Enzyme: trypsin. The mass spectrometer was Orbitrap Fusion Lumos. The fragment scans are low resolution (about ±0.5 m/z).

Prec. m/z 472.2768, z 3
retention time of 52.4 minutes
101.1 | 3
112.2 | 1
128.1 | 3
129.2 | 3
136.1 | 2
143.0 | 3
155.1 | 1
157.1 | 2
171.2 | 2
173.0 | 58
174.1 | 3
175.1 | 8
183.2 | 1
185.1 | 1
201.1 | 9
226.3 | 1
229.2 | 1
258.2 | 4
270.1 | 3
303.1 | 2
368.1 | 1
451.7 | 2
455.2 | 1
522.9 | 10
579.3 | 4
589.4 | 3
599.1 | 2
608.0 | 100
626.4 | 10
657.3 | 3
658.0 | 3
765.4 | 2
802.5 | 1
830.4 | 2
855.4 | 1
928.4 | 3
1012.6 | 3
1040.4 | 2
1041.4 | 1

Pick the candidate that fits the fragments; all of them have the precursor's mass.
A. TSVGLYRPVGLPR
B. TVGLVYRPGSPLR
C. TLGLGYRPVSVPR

Select B (TVGLVYRPGSPLR).

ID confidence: confident, 99%
Explained peaks:
m/z 175.1: y1
m/z 626.4: y6
m/z 522.9: y9^2+
m/z 579.3: y10^2+
m/z 608.0: y11^2+
m/z 657.3: y12^2+
m/z 201.1: b2
m/z 258.2: b3
m/z 270.1: y2-H2O
m/z 928.4: y8-NH3
m/z 1012.6: b10-H2O
m/z 173.0: a2